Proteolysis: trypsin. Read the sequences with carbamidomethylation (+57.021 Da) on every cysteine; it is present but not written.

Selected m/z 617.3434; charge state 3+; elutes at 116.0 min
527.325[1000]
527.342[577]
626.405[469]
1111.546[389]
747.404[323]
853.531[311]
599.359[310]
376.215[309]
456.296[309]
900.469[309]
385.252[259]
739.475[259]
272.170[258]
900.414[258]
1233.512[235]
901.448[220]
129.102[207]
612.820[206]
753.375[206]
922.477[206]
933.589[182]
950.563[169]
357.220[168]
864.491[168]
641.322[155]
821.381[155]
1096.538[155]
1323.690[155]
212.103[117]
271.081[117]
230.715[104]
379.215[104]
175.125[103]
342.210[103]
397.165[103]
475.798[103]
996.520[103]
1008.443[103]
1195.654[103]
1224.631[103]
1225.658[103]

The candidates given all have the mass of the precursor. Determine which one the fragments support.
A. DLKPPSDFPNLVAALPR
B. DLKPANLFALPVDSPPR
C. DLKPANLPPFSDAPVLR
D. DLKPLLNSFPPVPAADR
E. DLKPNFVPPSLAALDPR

The answer is A. Count the b and y ions that match: 16 for A, 3 for B, 3 for C, 2 for D and 3 for E.

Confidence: secure, 99%
Labelled peaks:
527.325 y5+
626.405 y6+
1111.546 b10+
747.404 y14++
853.531 y8+
456.296 y4+
385.252 y3+
739.475 y7+
272.170 y2+
612.820 b11++
753.375 b7+
950.563 y9+
357.220 b3+
1323.690 b12+
212.103 internal PN
475.798 y9++
1195.654 y11-NH3+
1224.631 b11+